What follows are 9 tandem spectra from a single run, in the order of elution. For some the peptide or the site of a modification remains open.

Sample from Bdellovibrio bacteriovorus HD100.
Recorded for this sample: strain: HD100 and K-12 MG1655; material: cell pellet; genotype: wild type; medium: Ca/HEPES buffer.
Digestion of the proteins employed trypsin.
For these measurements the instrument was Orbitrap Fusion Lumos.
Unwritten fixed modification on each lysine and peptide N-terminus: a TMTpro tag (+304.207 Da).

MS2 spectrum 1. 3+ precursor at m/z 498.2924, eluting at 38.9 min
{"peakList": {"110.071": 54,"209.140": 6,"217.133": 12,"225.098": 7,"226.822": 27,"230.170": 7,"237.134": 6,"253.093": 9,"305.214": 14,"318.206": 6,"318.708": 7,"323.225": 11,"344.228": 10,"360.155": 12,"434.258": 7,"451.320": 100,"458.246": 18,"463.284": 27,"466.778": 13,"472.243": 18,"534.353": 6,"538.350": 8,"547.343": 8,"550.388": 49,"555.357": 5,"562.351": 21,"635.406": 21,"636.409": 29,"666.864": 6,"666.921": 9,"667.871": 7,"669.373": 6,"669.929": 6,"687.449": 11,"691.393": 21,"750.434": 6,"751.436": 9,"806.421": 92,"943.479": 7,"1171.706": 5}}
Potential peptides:
* SAVEDHVK (99%)
Annotated peaks: immonium H (110.07), internal-HV-CO (209.14), internal-DH-CO (225.10), internal-HV (237.13), internal-DH (253.09), whole tag (305.21), y3²⁺ (344.23), y1 (451.32), b2 (463.28), b6²⁺ (472.24), a3 (534.35), y2 (550.39), b3 (562.35), y3 (687.45), b4 (691.39), b5 (806.42), b6 (943.48)

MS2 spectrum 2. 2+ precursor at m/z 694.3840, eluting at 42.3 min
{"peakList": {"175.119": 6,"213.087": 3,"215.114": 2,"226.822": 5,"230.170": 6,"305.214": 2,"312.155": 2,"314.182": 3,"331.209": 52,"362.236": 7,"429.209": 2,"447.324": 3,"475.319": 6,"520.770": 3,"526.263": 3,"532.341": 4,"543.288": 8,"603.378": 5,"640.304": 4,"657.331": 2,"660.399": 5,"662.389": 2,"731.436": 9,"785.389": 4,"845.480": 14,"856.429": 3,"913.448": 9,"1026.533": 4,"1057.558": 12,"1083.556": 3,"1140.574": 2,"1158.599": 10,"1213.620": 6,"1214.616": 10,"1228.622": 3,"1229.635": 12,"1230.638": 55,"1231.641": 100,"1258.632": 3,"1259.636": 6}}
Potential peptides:
* GLGAGANPDVGR (99%)
Annotated peaks: y1 (175.12), internal-PD (213.09), y2-NH3 (215.11), whole tag (305.21), internal-PDV (312.16), y3-NH3 (314.18), y3 (331.21), b1 (362.24), y4-NH3 (429.21), a2 (447.32), b2 (475.32), y5-NH3 (526.26), b3 (532.34), y5 (543.29), b4 (603.38), y6-NH3 (640.30), y6 (657.33), b5 (660.40), b6 (731.44), y8 (785.39), b7 (845.48), y9 (856.43), y10 (913.45), y11 (1026.53), b9 (1057.56)

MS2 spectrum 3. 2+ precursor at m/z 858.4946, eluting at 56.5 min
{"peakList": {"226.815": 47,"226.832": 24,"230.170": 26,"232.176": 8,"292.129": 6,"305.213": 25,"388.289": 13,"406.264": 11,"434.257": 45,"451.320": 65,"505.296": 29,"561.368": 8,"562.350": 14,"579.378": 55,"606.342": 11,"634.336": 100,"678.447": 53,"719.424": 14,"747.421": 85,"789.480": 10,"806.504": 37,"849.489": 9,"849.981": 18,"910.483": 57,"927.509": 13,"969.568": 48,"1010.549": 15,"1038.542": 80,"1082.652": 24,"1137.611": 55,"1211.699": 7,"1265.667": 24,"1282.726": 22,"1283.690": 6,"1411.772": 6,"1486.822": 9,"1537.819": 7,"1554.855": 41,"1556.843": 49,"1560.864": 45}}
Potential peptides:
* EAEIYQVQK (99%)
Annotated peaks: internal-YQ (292.13), whole tag (305.21), a1 (406.26), b1 (434.26), y1 (451.32), b2 (505.30), y2-H2O (561.37), y2-NH3 (562.35), y2 (579.38), b3 (634.34), y3 (678.45), a4 (719.42), b4 (747.42), y4-NH3 (789.48), y4 (806.50), p-H2O²⁺ (849.49), p-NH3²⁺ (849.98), b5 (910.48), y5 (969.57), a6 (1010.55), b6 (1038.54), y6 (1082.65), b7 (1137.61), y7 (1211.70), b8 (1265.67), y8 (1282.73)

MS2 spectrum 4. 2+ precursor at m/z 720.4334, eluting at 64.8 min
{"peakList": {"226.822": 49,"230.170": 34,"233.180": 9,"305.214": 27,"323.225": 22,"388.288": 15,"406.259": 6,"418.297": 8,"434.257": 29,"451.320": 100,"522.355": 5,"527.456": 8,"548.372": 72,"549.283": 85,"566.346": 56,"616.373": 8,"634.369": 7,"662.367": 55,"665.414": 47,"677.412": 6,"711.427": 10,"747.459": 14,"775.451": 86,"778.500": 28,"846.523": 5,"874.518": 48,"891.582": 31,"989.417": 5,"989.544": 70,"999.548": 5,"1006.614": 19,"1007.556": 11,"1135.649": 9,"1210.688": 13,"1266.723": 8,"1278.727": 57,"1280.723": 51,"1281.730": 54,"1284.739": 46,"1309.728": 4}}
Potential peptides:
* EDLLVDK (99%)
Annotated peaks: whole tag (305.21), a1 (406.26), b1 (434.26), y1 (451.32), b2 (549.28), y2 (566.35), a3 (634.37), b3 (662.37), y3 (665.41), p-H2O²⁺ (711.43), a4 (747.46), b4 (775.45), y4 (778.50), a5 (846.52), b5 (874.52), y5 (891.58), b6 (989.54), y6 (1006.61)

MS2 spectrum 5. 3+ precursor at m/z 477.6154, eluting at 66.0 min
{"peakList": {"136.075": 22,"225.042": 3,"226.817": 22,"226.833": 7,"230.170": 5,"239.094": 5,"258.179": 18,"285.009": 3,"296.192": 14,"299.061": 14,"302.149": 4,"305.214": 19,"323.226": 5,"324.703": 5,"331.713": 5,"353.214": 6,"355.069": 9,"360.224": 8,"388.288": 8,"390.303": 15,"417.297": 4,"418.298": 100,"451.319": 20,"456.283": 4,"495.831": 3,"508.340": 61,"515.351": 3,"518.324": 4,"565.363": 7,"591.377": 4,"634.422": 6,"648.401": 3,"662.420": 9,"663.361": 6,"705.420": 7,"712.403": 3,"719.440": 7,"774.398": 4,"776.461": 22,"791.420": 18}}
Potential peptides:
* LPFGGM(ox)GK (99%)
Annotated peaks: internal-PFG (302.15), whole tag (305.21), a1 (390.30), b1 (418.30), y1 (451.32), p-CH4SO³⁺ (456.28), y2 (508.34), b2 (515.35), y3-CH4SO (591.38), a3 (634.42), y4-CH4SO (648.40), b3 (662.42), y5-CH4SO (705.42), y4 (712.40), b4 (719.44), b5 (776.46)

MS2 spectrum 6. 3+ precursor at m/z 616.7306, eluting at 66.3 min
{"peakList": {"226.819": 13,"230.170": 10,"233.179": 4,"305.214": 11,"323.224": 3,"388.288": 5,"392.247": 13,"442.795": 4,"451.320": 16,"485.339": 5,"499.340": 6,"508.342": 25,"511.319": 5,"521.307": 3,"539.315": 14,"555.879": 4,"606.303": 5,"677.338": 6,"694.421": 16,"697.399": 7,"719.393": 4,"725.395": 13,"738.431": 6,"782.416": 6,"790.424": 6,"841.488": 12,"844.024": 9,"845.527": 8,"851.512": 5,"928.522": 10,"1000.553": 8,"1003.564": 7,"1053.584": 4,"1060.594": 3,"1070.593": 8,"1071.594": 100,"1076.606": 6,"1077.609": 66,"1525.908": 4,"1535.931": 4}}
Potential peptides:
* KFILSEAK (90%)
Annotated peaks: whole tag (305.21), b2²⁺ (442.80), y1 (451.32), b3²⁺ (499.34), b4²⁺ (555.88), y4 (738.43), y5 (851.51)

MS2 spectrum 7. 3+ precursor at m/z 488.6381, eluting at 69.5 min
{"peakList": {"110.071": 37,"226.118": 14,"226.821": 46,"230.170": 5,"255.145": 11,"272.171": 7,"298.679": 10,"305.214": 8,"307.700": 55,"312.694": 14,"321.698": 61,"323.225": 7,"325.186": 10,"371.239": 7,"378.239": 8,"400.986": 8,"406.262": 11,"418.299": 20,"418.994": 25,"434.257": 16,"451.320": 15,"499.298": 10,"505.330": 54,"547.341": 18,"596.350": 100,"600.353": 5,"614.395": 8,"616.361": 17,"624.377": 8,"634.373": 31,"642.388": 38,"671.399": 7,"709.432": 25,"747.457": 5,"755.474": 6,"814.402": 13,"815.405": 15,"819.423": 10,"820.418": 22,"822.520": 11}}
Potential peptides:
* LSHLLPQVPR (99%)
Annotated peaks: immonium H (110.07), internal-PQ (226.12), y2-NH3 (255.15), y2 (272.17), y5²⁺ (298.68), whole tag (305.21), b3-H2O²⁺ (312.69), b3²⁺ (321.70), internal-PQV (325.19), y3 (371.24), b4²⁺ (378.24), b1 (418.30), y4 (499.30), b2 (505.33), b7²⁺ (547.34), y5 (596.35), a3 (614.40), b3-H2O (624.38), b3 (642.39), y6 (709.43), b4 (755.47), y7 (822.52)

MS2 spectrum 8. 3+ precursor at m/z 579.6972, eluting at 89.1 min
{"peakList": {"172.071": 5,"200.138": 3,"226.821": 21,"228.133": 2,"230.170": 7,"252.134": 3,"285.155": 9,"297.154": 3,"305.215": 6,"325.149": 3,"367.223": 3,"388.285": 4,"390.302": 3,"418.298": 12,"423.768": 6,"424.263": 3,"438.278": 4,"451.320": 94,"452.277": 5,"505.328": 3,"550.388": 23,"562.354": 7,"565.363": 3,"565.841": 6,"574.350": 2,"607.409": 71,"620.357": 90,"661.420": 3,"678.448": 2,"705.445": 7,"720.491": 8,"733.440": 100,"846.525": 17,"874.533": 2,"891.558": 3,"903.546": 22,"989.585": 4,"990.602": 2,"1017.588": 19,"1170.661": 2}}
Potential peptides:
* LSDILGNLGVK (80%)
* LSDLLGNLGVK (20%)
Annotated peaks (best match): internal-GN (172.07), internal-NL-CO (200.14), internal-NL (228.13), internal-LGN (285.16), whole tag (305.22), a1 (390.30), b1 (418.30), y1 (451.32), b2 (505.33), y2 (550.39), y3 (607.41), b3 (620.36), a4 (705.45), y4 (720.49), b4 (733.44), b5 (846.53), y6-NH3 (874.53), y6 (891.56), b6 (903.55), b7 (1017.59), b9-NH3 (1170.66)

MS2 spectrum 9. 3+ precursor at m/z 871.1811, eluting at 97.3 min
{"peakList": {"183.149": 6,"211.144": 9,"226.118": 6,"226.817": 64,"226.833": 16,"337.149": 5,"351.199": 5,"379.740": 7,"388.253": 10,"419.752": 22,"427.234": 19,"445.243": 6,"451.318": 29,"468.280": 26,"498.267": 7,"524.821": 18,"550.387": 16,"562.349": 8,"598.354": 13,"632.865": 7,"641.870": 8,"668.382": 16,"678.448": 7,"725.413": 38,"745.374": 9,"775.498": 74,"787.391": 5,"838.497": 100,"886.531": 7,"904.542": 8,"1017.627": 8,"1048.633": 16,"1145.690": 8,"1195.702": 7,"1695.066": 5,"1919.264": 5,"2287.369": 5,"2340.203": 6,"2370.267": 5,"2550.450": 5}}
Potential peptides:
* SGLYLPLFSAIGALEPQVK (99%)
Annotated peaks: internal-LP-CO (183.15), internal-LP (211.14), internal-PQ (226.12), y4-NH3²⁺ (379.74), y4²⁺ (388.25), internal-PLFS (445.24), y1 (451.32), y2 (550.39), b3 (562.35), y3 (678.45), b4 (725.41), y4 (775.50), b5 (838.50), y5-H2O (886.53), y5 (904.54), y6 (1017.63), b7 (1048.63), y8 (1145.69), b8 (1195.70)